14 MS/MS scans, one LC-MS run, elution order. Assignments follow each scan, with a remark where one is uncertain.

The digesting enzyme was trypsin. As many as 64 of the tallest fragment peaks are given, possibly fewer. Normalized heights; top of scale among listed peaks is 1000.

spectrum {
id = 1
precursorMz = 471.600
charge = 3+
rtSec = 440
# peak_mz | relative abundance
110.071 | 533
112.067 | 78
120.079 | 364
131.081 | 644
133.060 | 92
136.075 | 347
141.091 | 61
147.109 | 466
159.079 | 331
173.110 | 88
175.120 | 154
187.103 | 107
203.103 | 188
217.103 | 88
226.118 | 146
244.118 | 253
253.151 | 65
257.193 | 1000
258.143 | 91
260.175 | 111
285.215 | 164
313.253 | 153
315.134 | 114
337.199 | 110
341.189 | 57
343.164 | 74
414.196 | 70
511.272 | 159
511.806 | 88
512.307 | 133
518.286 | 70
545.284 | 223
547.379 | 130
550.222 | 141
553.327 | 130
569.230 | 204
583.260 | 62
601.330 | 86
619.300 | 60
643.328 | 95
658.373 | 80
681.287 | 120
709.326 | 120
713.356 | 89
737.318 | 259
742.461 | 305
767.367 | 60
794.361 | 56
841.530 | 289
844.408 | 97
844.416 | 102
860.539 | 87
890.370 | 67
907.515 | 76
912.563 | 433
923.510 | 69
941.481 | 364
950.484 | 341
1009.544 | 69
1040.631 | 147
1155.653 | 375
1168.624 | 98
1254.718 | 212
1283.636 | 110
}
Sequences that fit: no confident match

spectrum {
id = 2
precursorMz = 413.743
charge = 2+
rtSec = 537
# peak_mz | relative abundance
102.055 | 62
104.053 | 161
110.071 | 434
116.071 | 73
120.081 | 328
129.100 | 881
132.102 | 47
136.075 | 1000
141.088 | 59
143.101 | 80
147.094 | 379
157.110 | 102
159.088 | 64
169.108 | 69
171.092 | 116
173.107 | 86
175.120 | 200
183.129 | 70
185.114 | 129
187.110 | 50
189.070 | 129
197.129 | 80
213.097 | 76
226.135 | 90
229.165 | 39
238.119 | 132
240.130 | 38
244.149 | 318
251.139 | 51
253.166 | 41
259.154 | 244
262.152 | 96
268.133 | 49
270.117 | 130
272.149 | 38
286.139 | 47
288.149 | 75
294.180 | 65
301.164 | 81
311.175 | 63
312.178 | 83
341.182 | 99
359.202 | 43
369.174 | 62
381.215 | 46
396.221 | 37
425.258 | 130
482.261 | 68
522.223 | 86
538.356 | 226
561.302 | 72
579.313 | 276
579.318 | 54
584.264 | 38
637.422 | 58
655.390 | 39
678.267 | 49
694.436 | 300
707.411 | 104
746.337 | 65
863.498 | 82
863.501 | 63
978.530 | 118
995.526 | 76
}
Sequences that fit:
1. MGVLLHR via the M+1 peak - 0.99
Fragment annotation: 104.053 Imm-M; 110.071 Imm-H; 157.110 y1-H2O; 175.120 y1; 189.070 b2; 312.178 y2; 425.258 y3; 538.356 y4; 637.422 y5; 694.436 y6

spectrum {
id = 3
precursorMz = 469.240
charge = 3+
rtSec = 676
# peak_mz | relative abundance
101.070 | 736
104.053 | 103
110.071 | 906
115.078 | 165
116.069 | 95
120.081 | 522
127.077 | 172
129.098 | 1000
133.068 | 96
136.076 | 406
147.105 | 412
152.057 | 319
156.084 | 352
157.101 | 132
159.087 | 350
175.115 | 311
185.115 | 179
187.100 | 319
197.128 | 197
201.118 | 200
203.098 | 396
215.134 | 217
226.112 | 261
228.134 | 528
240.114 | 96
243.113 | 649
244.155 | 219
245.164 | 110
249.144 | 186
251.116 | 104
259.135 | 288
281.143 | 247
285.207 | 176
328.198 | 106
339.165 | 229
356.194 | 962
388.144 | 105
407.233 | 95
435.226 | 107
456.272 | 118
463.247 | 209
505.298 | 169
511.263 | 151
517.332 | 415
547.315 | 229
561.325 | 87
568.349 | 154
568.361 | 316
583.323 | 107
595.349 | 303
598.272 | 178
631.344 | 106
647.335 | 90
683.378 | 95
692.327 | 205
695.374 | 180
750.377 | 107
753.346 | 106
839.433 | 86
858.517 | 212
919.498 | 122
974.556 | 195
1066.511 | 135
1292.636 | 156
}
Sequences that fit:
1. SNDAILVEQSSNK via the M+1 peak - 0.35
Fragment annotation: 101.070 Imm-Q; 388.144 b4; 435.226 y4; 692.327 y6; 695.374 b7-H2O

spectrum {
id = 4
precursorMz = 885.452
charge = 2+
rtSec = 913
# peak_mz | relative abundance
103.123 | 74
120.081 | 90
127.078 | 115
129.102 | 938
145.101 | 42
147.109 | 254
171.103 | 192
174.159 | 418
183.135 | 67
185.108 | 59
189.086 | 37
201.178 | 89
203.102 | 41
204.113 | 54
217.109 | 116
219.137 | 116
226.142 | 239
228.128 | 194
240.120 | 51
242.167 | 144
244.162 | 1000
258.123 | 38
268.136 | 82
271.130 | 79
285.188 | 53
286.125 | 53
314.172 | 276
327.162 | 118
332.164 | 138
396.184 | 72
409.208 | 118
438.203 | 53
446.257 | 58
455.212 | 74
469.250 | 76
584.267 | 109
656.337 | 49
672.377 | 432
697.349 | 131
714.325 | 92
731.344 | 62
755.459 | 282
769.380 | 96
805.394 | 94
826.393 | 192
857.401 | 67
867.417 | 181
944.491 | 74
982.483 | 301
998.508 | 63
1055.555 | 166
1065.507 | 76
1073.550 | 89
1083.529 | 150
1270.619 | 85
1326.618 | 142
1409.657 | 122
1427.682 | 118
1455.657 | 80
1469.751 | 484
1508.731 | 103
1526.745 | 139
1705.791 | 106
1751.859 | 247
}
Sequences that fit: no reliable match

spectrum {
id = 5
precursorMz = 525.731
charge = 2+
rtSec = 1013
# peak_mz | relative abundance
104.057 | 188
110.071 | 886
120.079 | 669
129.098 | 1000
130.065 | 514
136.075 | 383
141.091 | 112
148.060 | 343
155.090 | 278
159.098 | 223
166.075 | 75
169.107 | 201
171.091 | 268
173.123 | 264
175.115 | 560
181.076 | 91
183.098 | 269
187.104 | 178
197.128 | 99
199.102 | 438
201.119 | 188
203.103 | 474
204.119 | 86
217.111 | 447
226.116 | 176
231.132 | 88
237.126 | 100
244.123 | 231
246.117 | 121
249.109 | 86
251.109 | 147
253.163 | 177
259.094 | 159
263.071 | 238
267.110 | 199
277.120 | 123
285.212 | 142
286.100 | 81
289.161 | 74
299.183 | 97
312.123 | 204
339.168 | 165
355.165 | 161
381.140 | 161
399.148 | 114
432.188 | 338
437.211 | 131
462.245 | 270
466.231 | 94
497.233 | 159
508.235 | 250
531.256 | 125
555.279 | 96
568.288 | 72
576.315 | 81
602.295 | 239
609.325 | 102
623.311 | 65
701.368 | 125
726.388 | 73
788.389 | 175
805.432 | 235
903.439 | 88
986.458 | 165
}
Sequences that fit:
1. M[Oxidation]DSVAVHEF - 0.85
Fragment annotation: 110.071 Imm-H; 120.079 Imm-F; 263.071 b2; 277.120 y2-H2O; 432.188 y3; 531.256 y4; 555.279 b6-CH4SO; 602.295 y5; 701.368 y6; 788.389 y7

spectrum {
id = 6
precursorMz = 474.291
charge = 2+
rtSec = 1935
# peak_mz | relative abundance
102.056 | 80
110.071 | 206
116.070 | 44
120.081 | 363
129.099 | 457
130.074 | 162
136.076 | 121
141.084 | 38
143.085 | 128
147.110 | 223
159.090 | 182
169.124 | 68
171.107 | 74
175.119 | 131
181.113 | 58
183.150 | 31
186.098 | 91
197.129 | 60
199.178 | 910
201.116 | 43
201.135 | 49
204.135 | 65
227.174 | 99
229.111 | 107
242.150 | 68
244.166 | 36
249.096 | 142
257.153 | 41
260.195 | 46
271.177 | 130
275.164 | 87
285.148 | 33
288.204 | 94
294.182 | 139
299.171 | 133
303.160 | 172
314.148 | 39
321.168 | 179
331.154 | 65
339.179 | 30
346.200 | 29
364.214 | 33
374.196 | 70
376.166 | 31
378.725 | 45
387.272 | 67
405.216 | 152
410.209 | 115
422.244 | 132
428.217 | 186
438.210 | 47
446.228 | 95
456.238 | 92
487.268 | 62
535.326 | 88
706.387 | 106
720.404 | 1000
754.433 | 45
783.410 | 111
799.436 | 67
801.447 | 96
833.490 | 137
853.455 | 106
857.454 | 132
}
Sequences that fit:
1. LIGGAIQFK via the M+1 peak - 0.99
Fragment annotation: 120.081 Imm-F; 147.110 y1; 199.178 a2; 227.174 b2; 242.150 int. GAI; 294.182 y2; 299.171 int. IGGA; 405.216 y3-NH3; 422.244 y3; 535.326 y4; 720.404 y7; 833.490 y8

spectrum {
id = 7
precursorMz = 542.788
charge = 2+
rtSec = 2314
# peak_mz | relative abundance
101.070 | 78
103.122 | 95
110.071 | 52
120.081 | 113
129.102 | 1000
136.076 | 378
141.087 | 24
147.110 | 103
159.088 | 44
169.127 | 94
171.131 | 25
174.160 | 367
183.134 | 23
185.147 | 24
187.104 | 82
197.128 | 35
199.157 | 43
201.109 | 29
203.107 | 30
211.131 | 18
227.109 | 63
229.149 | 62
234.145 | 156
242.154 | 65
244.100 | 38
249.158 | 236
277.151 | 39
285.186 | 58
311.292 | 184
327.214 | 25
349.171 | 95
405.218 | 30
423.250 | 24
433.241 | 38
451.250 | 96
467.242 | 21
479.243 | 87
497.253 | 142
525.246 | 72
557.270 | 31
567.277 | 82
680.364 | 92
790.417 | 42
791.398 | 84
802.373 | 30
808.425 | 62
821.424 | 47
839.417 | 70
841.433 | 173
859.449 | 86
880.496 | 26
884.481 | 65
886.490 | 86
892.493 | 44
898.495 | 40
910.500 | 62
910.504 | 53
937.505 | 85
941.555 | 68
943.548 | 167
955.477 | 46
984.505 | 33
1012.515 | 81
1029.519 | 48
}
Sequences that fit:
1. YLQLAFN[Deamidated]SK - 0.70
Fragment annotation: 101.070 Imm-Q; 120.081 Imm-F; 129.102 y1-H2O; 136.076 Imm-Y; 234.145 y2; 249.158 a2; 277.151 b2; 349.171 y3; 405.218 b3; 567.277 y5; 680.364 y6; 790.417 y7-H2O; 791.398 y7-NH3; 808.425 y7

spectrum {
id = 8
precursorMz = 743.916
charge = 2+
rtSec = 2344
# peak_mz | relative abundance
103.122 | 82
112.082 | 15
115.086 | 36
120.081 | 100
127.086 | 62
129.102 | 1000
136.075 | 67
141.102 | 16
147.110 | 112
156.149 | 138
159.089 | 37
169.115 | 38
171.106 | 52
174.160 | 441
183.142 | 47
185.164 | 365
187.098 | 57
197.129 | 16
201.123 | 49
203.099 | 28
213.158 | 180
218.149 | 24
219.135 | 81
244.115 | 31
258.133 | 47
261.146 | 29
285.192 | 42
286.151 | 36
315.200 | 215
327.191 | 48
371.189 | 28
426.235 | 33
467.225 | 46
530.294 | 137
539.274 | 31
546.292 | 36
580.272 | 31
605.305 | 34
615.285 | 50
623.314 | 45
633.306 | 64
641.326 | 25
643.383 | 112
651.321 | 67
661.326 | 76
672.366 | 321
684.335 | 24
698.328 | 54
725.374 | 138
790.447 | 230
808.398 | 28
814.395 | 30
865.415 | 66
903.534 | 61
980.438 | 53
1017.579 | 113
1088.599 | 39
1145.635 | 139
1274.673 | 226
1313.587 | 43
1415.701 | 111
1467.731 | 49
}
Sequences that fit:
1. IVEGANLFISQPAK - 0.99
Fragment annotation: 120.081 Imm-F; 129.102 y1-H2O; 185.164 a2; 201.123 y2-NH3; 213.158 b2; 218.149 y2; 315.200 y3; 426.235 y4-NH3; 530.294 y5; 643.383 y6; 790.447 y7; 903.534 y8; 1017.579 y9; 1088.599 y10; 1145.635 y11; 1274.673 y12

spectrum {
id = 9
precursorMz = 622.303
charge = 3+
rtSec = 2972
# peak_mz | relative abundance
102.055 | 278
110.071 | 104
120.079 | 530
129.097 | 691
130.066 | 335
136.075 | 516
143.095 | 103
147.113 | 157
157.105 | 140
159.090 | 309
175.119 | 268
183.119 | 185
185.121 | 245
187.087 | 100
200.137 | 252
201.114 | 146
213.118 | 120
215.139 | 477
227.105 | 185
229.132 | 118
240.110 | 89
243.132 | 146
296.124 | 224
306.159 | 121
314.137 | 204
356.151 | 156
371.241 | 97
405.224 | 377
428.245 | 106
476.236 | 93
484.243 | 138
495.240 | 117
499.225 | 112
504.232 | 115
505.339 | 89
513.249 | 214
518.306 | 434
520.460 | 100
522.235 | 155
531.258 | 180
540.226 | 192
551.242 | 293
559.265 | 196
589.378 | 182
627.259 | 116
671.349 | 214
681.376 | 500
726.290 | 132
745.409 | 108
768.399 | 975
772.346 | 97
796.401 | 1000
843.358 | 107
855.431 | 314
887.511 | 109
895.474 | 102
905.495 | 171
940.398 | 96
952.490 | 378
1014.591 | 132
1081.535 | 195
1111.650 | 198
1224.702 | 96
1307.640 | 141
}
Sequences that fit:
1. ELPSEPEEGVDYLVMR via the M+2 peak - 0.99
Fragment annotation: 102.055 a1; 136.075 Imm-Y; 175.119 y1; 215.139 a2; 243.132 b2; 296.124 int. PSE-H2O; 306.159 y2; 314.137 int. PSE; 405.224 y3; 518.306 y4; 540.226 int. PSEPE; 627.259 int. PEEGVD; 681.376 y5; 796.401 y6; 895.474 y7; 952.490 y8; 1081.535 y9; 1307.640 y11

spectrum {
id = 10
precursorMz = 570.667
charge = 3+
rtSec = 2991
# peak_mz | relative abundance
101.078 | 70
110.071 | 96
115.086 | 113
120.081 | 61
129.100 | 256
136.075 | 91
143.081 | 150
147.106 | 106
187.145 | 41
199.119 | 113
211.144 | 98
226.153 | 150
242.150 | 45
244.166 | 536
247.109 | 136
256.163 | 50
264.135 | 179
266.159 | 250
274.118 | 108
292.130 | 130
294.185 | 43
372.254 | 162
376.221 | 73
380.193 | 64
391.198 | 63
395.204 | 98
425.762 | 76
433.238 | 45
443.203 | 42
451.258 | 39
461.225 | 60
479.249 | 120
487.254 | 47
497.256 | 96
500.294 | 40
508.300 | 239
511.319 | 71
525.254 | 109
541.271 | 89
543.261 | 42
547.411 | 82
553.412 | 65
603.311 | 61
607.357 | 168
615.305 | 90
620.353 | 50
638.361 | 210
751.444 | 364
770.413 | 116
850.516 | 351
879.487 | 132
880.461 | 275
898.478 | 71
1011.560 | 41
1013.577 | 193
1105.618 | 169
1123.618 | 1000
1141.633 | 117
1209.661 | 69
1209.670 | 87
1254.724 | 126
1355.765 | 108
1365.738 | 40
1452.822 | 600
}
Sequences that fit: unidentified

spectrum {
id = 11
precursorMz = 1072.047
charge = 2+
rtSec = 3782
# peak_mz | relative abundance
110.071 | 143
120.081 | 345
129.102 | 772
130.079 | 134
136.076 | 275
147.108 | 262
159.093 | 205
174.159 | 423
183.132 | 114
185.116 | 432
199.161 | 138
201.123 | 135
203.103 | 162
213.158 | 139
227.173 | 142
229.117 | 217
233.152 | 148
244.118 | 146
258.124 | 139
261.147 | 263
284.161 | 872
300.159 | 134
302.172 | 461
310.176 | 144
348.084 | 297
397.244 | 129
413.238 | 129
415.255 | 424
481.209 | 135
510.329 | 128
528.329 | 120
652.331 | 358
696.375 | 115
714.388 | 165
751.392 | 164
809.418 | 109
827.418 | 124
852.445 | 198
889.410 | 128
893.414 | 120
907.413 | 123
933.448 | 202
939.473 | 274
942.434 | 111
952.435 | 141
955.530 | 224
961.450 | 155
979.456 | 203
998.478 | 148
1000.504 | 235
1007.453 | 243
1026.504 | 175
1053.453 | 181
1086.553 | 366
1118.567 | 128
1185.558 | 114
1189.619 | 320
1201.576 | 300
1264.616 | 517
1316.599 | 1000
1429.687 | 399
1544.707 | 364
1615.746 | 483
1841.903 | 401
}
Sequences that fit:
1. TTVLLADIN[Deamidated]DFSTVNDIYK - 0.99
Fragment annotation: 120.081 Imm-F; 129.102 y1-H2O; 136.076 Imm-Y; 201.123 int. TV; 203.103 b2; 213.158 int. VL; 229.117 int. DI; 284.161 b3-H2O; 302.172 b3; 310.176 y2; 397.244 b4-H2O; 413.238 int. LLAD; 415.255 b4; 510.329 b5-H2O; 652.331 y5; 751.392 y6; 852.445 y7; 939.473 y8; 1086.553 y9; 1201.576 y10; 1316.599 y11; 1429.687 y12; 1544.707 y13; 1615.746 y14; 1841.903 y16

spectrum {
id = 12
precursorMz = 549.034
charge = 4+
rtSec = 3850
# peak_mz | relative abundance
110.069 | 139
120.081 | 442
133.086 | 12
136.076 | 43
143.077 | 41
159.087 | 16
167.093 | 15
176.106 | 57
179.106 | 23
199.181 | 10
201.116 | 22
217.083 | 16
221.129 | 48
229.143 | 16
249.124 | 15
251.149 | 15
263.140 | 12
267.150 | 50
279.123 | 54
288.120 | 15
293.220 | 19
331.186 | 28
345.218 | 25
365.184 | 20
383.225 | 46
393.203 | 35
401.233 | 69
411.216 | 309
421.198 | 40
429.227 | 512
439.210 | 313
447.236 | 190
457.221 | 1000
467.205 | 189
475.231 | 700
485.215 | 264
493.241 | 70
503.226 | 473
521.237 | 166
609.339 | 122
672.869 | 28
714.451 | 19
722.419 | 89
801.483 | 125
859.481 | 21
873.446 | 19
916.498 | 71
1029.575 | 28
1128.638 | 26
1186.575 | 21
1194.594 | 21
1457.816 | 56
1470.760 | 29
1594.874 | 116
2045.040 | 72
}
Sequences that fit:
1. FTDAYHLDSILGHIYSIAR via the M+1 peak - 0.99
Fragment annotation: 110.069 Imm-H; 120.081 Imm-F; 136.076 Imm-Y; 221.129 a2; 249.124 b2; 288.120 int. TDA; 609.339 y5; 672.869 y12^2+; 722.419 y6; 859.481 y7; 916.498 y8; 1029.575 y9; 1457.816 y13; 1594.874 y14; 2045.040 y18

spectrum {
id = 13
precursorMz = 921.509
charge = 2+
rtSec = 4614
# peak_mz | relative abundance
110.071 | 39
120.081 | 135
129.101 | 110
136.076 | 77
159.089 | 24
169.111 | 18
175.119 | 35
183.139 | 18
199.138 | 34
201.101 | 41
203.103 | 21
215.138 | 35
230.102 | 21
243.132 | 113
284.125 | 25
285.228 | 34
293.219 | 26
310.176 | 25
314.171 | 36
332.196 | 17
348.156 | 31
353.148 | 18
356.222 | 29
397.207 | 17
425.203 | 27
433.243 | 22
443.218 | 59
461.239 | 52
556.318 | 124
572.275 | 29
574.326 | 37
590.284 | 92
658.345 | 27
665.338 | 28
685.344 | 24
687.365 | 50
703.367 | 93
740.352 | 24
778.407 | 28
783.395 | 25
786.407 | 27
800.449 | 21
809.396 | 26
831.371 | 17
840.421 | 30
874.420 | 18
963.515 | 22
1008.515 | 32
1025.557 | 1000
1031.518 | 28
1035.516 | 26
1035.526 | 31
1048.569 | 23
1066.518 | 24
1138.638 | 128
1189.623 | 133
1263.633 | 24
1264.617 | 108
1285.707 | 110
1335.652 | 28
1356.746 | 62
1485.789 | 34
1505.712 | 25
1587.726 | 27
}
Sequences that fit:
1. IEIEAFIPQLMPGVQR via the M+1 peak - 0.99
Fragment annotation: 120.081 Imm-F; 175.119 y1; 215.138 a2; 243.132 b2; 314.171 int. IEA; 332.196 int. AFI; 348.156 int. EAF; 356.222 b3; 461.239 int. IEAF; 556.318 y5; 685.344 b6-H2O; 687.365 y6; 703.367 b6; 800.449 y7; 1008.515 y9-NH3; 1025.557 y9; 1138.638 y10; 1285.707 b11; 1356.746 y12; 1485.789 y13

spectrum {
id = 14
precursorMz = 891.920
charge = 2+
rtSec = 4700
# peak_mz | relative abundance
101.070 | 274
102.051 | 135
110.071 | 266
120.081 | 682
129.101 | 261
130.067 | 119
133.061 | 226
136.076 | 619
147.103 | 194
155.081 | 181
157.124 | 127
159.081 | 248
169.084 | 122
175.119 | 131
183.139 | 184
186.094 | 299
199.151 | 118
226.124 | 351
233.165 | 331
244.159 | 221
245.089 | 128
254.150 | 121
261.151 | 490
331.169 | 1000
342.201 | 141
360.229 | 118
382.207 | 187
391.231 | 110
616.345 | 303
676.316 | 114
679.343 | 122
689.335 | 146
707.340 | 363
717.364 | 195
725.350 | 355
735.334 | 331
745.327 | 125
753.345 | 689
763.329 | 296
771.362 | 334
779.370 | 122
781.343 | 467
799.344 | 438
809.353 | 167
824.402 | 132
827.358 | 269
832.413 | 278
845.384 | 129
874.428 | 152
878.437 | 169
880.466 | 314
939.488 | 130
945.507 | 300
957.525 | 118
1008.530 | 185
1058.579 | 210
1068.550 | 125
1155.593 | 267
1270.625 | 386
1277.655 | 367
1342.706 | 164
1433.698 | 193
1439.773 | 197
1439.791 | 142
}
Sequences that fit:
1. ANYYDFQSFLNIMR via the M+1 peak - 0.85
Fragment annotation: 101.070 Imm-Q; 120.081 Imm-F; 136.076 Imm-Y; 175.119 y1; 880.466 y7; 1008.530 y8; 1155.593 y9; 1270.625 y10; 1433.698 y11